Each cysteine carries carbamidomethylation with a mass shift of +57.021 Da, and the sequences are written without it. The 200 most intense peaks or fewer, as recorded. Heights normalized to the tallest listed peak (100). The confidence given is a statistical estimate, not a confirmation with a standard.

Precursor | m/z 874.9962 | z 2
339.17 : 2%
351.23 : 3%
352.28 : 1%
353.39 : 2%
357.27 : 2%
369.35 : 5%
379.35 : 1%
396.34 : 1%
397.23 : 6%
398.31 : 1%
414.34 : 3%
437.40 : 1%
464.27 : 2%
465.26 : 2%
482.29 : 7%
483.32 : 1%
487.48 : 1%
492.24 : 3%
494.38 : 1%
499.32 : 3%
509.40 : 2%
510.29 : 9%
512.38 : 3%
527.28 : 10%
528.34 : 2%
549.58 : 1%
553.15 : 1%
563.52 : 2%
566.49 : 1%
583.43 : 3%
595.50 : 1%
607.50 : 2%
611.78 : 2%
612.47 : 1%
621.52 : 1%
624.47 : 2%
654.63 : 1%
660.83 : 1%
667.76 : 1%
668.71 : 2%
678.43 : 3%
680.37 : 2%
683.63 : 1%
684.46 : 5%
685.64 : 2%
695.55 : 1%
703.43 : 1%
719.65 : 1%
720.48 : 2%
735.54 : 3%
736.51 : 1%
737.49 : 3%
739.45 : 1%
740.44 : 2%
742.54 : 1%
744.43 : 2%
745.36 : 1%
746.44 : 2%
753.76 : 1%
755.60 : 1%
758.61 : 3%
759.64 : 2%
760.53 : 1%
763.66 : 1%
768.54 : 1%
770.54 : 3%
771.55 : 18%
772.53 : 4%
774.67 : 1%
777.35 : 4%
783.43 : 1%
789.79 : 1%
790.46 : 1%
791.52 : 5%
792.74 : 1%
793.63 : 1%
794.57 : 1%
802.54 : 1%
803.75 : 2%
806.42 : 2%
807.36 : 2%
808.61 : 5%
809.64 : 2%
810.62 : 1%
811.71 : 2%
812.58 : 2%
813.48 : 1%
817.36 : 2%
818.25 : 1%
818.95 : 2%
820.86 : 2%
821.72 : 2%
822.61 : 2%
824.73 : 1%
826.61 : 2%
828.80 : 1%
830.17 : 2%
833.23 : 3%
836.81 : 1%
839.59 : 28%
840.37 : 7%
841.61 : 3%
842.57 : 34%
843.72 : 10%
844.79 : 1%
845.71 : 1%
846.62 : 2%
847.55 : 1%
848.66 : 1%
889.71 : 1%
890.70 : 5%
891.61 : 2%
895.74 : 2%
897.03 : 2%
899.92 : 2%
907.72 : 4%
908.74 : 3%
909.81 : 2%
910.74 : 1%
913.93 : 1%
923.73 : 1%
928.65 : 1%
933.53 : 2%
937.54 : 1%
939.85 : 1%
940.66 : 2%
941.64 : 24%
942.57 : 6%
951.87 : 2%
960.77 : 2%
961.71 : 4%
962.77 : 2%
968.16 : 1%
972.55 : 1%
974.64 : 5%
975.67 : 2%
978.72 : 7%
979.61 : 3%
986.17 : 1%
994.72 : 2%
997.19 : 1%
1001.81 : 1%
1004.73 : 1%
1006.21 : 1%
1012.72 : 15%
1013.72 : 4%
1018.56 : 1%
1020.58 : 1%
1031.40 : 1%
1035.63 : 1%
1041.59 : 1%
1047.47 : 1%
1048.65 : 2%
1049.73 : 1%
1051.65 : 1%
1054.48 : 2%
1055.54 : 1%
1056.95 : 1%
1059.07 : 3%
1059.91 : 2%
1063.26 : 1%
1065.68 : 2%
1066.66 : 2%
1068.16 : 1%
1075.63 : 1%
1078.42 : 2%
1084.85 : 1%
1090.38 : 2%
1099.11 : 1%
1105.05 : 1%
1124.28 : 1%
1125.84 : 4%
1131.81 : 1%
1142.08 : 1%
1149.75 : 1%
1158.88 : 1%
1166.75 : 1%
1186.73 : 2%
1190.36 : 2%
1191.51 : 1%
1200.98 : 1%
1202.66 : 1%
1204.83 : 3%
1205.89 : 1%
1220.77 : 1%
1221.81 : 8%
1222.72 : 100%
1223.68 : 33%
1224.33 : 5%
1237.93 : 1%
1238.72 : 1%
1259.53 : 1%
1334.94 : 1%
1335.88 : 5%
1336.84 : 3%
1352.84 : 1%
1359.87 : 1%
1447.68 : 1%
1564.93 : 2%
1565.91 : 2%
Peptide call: LGNELPLAVASTADLVR[+10.0083] (prob. 99%)
Chemical formula: C70[13C]6H131N17[15N]4O25; Calculated monoisotopic mass: 1747.9708 Da; Intensity explained: 52%; Backbone bonds with an ion: 10 of 16; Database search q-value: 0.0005; Protein match: Ribosomal biogenesis protein LAS1L (Las1l, A2BE28); Location: 65-81; Taxon: Mus musculus; Observed mass: 1747.978 Da; Residues the ladder does not order: L1-E4, D14-R17
Assignments:
- 512.38: y4
- 583.43: y5
- 684.46: y6
- 771.55: y7
- 842.57: y8
- 941.64: y9
- 1012.72: y10
- 1125.84: y11
- 1222.72: y12
- 414.34: b4
- 527.28: b5
- 737.49: b7
- 808.61: b8
- 907.72: b9
- 978.72: b10
- 994.72: y10-H2O
- 1204.83: y12-H2O
- 510.29: b5-NH3
- 720.48: b7-NH3
- 791.52: b8-NH3
- 890.70: b9-NH3
- 960.77: b10-H2O
- 961.71: b10-NH3
- 499.32: a5
- 528.34: b5 iso1
- 685.64: y6 iso1
- 772.53: y7 iso1
- 809.64: b8 iso1
- 843.72: y8 iso1
- 891.61: b9-NH3 iso1
- 942.57: y9 iso1
- 962.77: b10-NH3 iso1
- 979.61: b10 iso1
- 1013.72: y10 iso1
- 1205.89: y12-H2O iso1
- 1223.68: y12 iso1

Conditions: The sample was obtained from Mus musculus. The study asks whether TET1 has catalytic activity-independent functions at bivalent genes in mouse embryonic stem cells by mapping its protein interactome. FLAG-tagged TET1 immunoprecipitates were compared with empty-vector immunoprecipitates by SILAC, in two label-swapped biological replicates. Proteins were subjected to digestion with trypsin. Data were collected with CID fragmentation on LTQ Orbitrap Velos. Fragment tolerance: 0.5 m/z.